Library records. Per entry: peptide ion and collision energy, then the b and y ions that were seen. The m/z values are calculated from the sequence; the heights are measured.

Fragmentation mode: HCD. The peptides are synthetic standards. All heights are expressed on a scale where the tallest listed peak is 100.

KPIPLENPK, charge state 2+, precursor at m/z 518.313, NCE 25
<pre>
147.113 (1) <y1>
226.155 (23) <b2>
244.166 (16) <y2>
339.239 (56) <b3>
349.198 (9) <y6(2+)>
358.208 (9) <y3>
405.740 (4) <y7(2+)>
436.292 (1) <b4>
454.266 (28) <y8(2+)>
487.251 (2) <y4>
600.335 (2) <y5>
678.419 (6) <b6>
697.388 (100) <y6>
792.461 (14) <b7>
810.472 (22) <y7>
907.525 (58) <y8>
</pre>

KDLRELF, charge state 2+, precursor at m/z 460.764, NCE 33
<pre>
166.086 (21) <y1>
244.129 (3) <b2>
279.170 (2) <y2>
321.682 (5) <b5(2+)>
357.213 (1) <b3>
378.224 (7) <b6(2+)>
513.314 (2) <b4>
564.314 (8) <y4>
642.357 (6) <b5>
677.398 (54) <y5>
755.441 (5) <b6>
792.425 (100) <y6>
</pre>

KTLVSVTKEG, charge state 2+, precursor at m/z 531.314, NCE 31
<pre>
205.082 (19) <y2>
230.150 (100) <b2>
333.177 (53) <y3>
343.234 (16) <b3>
434.225 (75) <y4>
442.302 (34) <b4>
493.798 (44) <b9(2+)>
529.334 (16) <b5>
620.325 (94) <y6>
628.403 (34) <b6>
719.393 (53) <y7>
729.451 (37) <b7>
832.477 (72) <y8>
857.545 (28) <b8>
933.525 (78) <y9>
</pre>

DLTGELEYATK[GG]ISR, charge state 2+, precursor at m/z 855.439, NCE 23
<pre>
175.119 (15) <y1>
229.118 (15) <b2>
262.151 (44) <y2>
330.166 (19) <b3>
375.235 (38) <y3>
387.187 (5) <b4>
516.230 (45) <b5>
597.828 (4) <y9(2+)>
617.373 (28) <y4>
629.314 (37) <b6>
662.349 (6) <y10(2+)>
690.859 (40) <y11(2+)>
718.421 (55) <y5>
741.383 (92) <y12(2+)>
758.357 (42) <b7>
789.458 (73) <y6>
797.925 (11) <y13(2+)>
921.420 (32) <b8>
952.521 (100) <y7>
992.457 (23) <b9>
1081.564 (93) <y8>
1093.505 (11) <b10>
1194.648 (64) <y9>
1323.690 (12) <y10>
1335.643 (12) <b11>
1380.712 (26) <y11>
1448.727 (17) <b12>
1481.759 (7) <y12>
1535.759 (7) <b13>
</pre>

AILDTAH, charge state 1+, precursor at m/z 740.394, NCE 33
<pre>
156.077 (100) <y1>
185.128 (22) <b2>
227.114 (42) <y2>
298.213 (10) <b3>
328.162 (25) <y3>
413.239 (7) <b4>
443.188 (22) <y4>
514.287 (9) <b5>
556.273 (21) <y5>
585.324 (7) <b6>
669.357 (4) <y6>
</pre>

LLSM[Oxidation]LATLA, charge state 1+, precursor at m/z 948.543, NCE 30
<pre>
203.139 (3) <y2>
227.175 (21) <b2>
314.207 (24) <b3>
461.243 (100) <b4>
488.308 (6) <y5>
574.327 (47) <b5>
645.364 (34) <b6>
746.412 (36) <b7>
859.496 (9) <b8>
</pre>

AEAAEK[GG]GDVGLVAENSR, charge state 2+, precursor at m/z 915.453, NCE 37
<pre>
175.119 (12) <y1>
201.087 (45) <b2>
262.151 (6) <y2>
272.124 (37) <b3>
343.161 (13) <b4>
376.194 (20) <y3>
472.204 (4) <b5>
505.237 (12) <y4>
576.274 (36) <y5>
675.342 (24) <y6>
714.342 (3) <b6>
788.426 (11) <y7>
845.448 (65) <y8>
944.516 (57) <y9>
1042.480 (2) <b10>
1059.543 (20) <y10>
1116.564 (100) <y11>
1358.702 (21) <y12>
1487.745 (10) <y13>
1558.782 (4) <y14>
</pre>